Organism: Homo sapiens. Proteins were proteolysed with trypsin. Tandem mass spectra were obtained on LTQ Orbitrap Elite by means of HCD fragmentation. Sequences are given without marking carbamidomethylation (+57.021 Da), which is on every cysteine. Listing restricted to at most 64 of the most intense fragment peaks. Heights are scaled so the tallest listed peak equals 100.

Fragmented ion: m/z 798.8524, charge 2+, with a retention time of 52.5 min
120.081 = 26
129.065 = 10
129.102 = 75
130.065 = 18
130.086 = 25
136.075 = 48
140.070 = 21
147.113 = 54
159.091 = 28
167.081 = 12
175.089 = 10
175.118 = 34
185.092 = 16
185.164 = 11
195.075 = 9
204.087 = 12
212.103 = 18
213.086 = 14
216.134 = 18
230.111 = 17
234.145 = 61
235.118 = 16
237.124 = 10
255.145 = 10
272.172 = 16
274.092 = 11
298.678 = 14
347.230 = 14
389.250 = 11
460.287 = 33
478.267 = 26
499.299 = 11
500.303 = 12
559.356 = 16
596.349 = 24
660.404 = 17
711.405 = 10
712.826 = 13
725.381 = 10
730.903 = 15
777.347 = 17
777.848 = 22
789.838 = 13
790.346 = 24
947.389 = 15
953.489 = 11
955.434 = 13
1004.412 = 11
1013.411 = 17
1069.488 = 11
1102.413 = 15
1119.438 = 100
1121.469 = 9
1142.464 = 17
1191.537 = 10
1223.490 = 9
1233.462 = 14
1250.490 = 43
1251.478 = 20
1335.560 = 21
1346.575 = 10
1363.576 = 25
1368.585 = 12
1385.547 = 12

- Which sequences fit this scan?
    [Carbamyl]-ESLRGECEDMLSK [85%]

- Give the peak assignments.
  147.113 y(1), 234.145 y(2), 347.230 y(3), 478.267 y(4), 712.826 y(12)++, 1004.412 b(8), 1119.438 b(9), 1250.490 b(10), 1363.576 b(11), 129.102 y(1)-H2O, 130.086 y(1)-NH3, 216.134 y(2)-H2O, 1102.413 b(9)-NH3, 1233.462 b(10)-NH3, 1335.560 a(11), 790.346 p-NH3++